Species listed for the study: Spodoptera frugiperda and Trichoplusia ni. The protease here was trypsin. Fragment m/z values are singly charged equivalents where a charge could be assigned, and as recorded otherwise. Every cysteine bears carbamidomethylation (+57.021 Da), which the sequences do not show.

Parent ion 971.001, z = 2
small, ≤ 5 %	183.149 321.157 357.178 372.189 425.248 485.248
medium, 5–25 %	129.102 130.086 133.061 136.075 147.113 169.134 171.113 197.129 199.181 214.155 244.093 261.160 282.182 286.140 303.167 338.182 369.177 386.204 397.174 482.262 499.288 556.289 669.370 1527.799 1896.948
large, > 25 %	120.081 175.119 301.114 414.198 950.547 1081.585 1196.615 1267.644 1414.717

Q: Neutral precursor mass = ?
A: 1939.987 Da, i.e. (m/z − 1.00728) × 2.

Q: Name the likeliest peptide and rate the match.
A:
  IGDQLFADMPALLAFYR (confidence 99%)

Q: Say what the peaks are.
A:
m/z 175.119: y1
m/z 338.182: y2
m/z 485.248: y3
m/z 556.289: y4
m/z 669.370: y5
m/z 950.547: y8
m/z 1081.585: y9
m/z 1196.615: y10
m/z 1267.644: y11
m/z 1414.717: y12
m/z 1527.799: y13
m/z 171.113: b2
m/z 286.140: b3
m/z 414.198: b4
m/z 321.157: y2-NH3
m/z 397.174: b4-NH3
m/z 386.204: a4
m/z 244.093: internal-DQ
m/z 261.160: internal-LF
m/z 282.182: internal-PAL
m/z 301.114: internal-GDQ
m/z 357.178: internal-DQL
m/z 120.081: F immonium
m/z 136.075: Y immonium